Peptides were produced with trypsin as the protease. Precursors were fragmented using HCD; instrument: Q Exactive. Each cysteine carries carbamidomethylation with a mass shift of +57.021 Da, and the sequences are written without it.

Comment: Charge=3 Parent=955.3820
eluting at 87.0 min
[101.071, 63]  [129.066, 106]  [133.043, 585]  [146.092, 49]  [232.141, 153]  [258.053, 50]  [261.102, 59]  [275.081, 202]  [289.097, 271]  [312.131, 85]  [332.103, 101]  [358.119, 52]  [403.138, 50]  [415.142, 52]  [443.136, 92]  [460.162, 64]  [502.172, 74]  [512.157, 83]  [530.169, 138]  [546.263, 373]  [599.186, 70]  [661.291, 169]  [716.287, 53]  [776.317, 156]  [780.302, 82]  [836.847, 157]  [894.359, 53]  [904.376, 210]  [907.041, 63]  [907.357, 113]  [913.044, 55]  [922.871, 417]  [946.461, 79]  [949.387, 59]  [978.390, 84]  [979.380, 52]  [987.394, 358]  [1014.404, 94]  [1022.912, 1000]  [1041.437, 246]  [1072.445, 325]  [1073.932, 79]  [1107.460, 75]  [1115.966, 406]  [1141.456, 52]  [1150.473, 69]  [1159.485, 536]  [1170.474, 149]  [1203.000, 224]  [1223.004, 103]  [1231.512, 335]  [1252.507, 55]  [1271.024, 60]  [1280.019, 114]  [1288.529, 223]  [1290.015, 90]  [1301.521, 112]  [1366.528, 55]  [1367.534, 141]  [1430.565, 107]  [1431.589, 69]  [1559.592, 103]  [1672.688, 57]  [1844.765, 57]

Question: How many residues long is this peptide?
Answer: Residues: 27.

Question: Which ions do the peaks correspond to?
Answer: y2 +GR = 232.141; y5 +GQE = 546.263; y6 +D = 661.291; y7 +D = 776.317; y8 +Q = 904.376; y9 +H = 1041.437; y10 +E = 1170.474; y11 +M = 1301.521; y12 +E = 1430.565; y13 +E = 1559.592; y13++ = 780.302; y14 +I = 1672.688; y14++ = 836.847; y15++ +D = 894.359; y16++ +G = 922.871; y17++ +E = 987.394; y18++ +A = 1022.912; y19++ +V = 1072.445; y20++ +S = 1115.966; y21++ +S = 1159.485; y22++ +S = 1203.000; y23++ +G = 1231.512; y24++ +N = 1288.529; b2 +GA = 129.066; b3 +C = 289.097; b4 +N = 403.138; b5 +G = 460.162; y17-H2O++ = 978.390; y18-NH3++ = 1014.404; y20-NH3++ = 1107.460; y21-H2O++ = 1150.473; y23-NH3++ = 1223.004; y24-NH3++ = 1280.019; b5-NH3 = 443.136; b6-NH3 = 530.169; a2 = 101.071; a3 = 261.102; precursor-H2O+++ = 949.387; int. CN = 275.081; int. CNG = 332.103; immonium C(cam) = 133.043

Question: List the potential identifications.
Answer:
* GACNGSSSVAEGDIEEMEHQDDGQEGR (very strong, 99%)